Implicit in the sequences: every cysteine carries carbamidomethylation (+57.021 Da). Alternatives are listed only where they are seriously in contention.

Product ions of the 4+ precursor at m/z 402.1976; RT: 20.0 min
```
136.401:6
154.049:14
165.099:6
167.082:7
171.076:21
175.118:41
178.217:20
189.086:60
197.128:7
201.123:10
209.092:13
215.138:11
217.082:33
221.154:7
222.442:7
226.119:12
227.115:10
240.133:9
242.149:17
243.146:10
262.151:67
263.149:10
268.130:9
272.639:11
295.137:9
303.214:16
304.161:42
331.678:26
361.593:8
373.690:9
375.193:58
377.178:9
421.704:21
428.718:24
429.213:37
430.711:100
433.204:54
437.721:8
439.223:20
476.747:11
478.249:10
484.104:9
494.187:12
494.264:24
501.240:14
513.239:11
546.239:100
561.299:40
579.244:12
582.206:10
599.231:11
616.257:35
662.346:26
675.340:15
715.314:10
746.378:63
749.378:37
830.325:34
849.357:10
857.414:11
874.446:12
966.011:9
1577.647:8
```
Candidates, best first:
* NKEEDLQSTKEER (99%)
Theoretical neutral mass: 1604.7642 Da | Precursor error: -1.8 ppm | Matched intensity: 45% | Backbone bonds with an ion: 10 of 12 | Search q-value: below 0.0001 | Protein match: Endoplasmic reticulum lectin 1 (ERLEC1, Q96DZ1) | Protein positions: 291-303 | Organism: Homo sapiens | Measured neutral mass: 1604.761 Da | Order not shown by the fragments: E3-D5
Annotated peaks:
* 171.076 = int. ST-H2O
* 175.118 = y1
* 189.086 = int. ST
* 226.119 = b2-NH3
* 242.149 = int. LQ
* 243.146 = b2
* 272.639 = y4-NH3++
* 304.161 = y2
* 331.678 = y5++
* 373.690 = y12++++
* 375.193 = y6++
* 430.711 = y7-NH3++
* 433.204 = y3
* 439.223 = y7++
* 561.299 = y4
* 599.231 = b5-NH3
* 616.257 = b5
* 662.346 = y5
* 749.378 = y6

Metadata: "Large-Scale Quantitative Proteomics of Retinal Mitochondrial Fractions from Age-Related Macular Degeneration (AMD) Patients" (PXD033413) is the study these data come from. The sample was obtained from Homo sapiens. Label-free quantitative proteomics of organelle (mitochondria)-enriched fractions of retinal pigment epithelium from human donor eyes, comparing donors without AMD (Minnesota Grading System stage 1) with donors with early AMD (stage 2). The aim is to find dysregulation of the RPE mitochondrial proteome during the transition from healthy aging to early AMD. Peptides were produced with trypsin as the protease. The instrument in this experiment was Orbitrap Fusion Lumos.